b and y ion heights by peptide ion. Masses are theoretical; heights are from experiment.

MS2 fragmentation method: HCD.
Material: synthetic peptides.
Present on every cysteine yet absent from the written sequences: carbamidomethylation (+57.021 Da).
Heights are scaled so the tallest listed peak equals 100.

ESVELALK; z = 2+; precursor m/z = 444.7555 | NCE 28
147.113	34	y1
217.082	7	b2
260.197	29	y2
287.184	1	y5^2
316.150	2	b3
331.234	58	y3
336.718	17	y6^2
380.234	3	y7^2
444.318	77	y4
573.361	100	y5
672.429	36	y6
759.461	11	y7

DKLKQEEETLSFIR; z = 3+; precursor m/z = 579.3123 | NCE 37
175.119	21	y1
244.129	13	b2
261.655	1	y4^2
288.203	9	y2
318.197	1	y5^2
357.213	11	b3
371.708	3	b6^2
435.271	21	y3
436.230	2	b7^2
485.308	3	b4
500.751	2	b8^2
522.303	100	y4
551.275	2	b9^2
613.367	3	b5
635.388	44	y5
690.362	4	y11^2
736.435	36	y6
742.409	3	b6
746.904	1	y12^2
865.478	17	y7
871.452	4	b7
994.520	6	y8
1000.495	3	b8
1101.542	2	b9
1123.563	4	y9
1251.622	3	y10

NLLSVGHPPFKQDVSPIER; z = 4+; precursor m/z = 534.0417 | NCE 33
175.119	11	y1
228.134	18	b2
257.653	7	y4^2
301.169	2	y5^2
304.162	3	y2
341.218	10	b3
417.246	5	y3
471.589	4	y12^3
472.246	3	y8^2
514.298	34	y4
536.283	5	y14^3
536.293	5	y9^2
569.306	2	y15^3
598.316	19	y16^3
601.330	40	y5
609.828	4	y10^2
636.011	12	y17^3
658.354	12	y11^2
700.399	23	y6
706.880	100	y12^2
775.410	5	y13^2
803.920	9	y14^2
815.426	24	y7
853.455	7	y15^2
896.971	17	y16^2
943.484	12	y8
1071.579	2	y9
1315.700	3	y11
1412.753	6	y12

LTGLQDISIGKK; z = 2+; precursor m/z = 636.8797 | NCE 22
147.113	11	y1
215.139	28	b2
272.160	11	b3
275.208	3	y2
332.229	15	y3
385.245	15	b4
444.761	3	y8^2
445.313	5	y4
501.303	6	y9^2
513.303	9	b5
529.814	100	y10^2
532.345	17	y5
563.827	2	b11^2
580.338	72	y11^2
645.429	26	y6
741.414	6	b7
760.456	24	y7
828.446	2	b8
888.515	38	y8
941.530	3	b9
998.552	1	b10
1001.599	3	y9
1058.620	32	y10

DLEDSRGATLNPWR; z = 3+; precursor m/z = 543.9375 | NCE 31
175.119	9	y1
229.118	16	b2
229.629	4	y3^2
358.161	1	b3
361.198	1	y2
458.251	22	y3
572.294	16	y4
579.312	47	y10^2
636.826	28	y11^2
685.378	5	y5
701.347	100	y12^2
757.889	1	y13^2
773.342	1	b7
786.426	3	y6
844.380	1	b8
914.484	3	y8
945.427	8	b9
1058.511	3	b10

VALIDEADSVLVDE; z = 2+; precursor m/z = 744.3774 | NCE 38
148.060	48	y1
171.113	23	b2
263.087	100	y2
284.197	41	b3
362.156	7	y3
397.281	10	b4
475.240	2	y4
512.308	7	b5
641.350	9	b6
712.388	8	b7
827.415	9	b8
914.447	12	b9
1013.515	1	b10

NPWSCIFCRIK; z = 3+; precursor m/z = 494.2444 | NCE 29
147.113	15	y1
260.197	2	y2
362.202	7	y5^2
416.298	2	y3
418.744	3	y6^2
498.760	13	y7^2
542.276	100	y8^2
576.329	20	y4
635.315	24	y9^2
683.842	10	y10^2
723.397	27	y5
836.481	7	y6
996.512	2	y7
1083.544	7	y8

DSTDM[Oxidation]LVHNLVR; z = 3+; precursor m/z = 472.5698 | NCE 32
175.119	41	y1
203.066	13	b2
274.187	7	y2
319.690	42	y5^2
369.224	11	y6^2
387.271	25	y3
425.767	12	y7^2
499.284	22	y8^2
501.314	45	y4
556.798	42	y9^2
607.322	17	y10^2
638.373	100	y5
737.442	45	y6
850.526	19	y7

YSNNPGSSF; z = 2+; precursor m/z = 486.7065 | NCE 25
166.086	100	y1
251.103	6	b2
253.118	28	y2
340.150	3	y3
365.146	3	b3
479.188	19	b4
494.225	40	y5
576.241	1	b5
608.267	1	y6
633.263	5	b6
720.295	6	b7
807.327	5	b8

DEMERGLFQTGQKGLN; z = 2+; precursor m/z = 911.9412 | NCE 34
133.061	14	y1
245.077	51	b2
246.145	5	y2
303.166	2	y3
376.117	8	b3
431.261	94	y4
505.160	5	b4
553.750	3	b9^2
559.320	6	y5
604.274	7	b10^2
616.341	15	y6
632.785	8	b11^2
661.261	27	b5
717.389	18	y7
718.282	12	b6
724.386	3	y13^2
789.372	100	b14^2
831.367	62	b7
845.914	33	b15^2
854.428	10	y15^2
978.435	63	b8
992.516	7	y9
1106.494	65	b9
1207.541	23	b10
1264.563	34	b11
1392.621	39	b12

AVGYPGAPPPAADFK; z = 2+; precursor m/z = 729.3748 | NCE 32
147.113	5	y1
171.113	29	b2
228.134	46	b3
294.181	10	y2
373.198	5	y7^2
391.198	6	b4
421.724	20	y8^2
457.243	1	y9^2
480.245	2	y4
534.280	32	y11^2
545.272	3	b6
616.309	5	b7
648.335	9	y6
745.388	24	y7
842.441	100	y8
913.478	7	y9
970.499	12	y10
1049.542	3	b12
1067.552	77	y11
1287.637	1	y13

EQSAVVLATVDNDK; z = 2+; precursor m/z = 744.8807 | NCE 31
147.113	8	y1
258.108	23	b2
262.140	7	y2
345.140	7	b3
376.183	25	y3
416.178	9	b4
491.210	39	y4
515.246	10	b5
590.278	22	y5
614.314	6	b6
691.326	50	y6
762.363	73	y7
875.447	93	y8
974.515	100	y9
1073.584	45	y10
1144.621	17	y11
1231.653	44	y12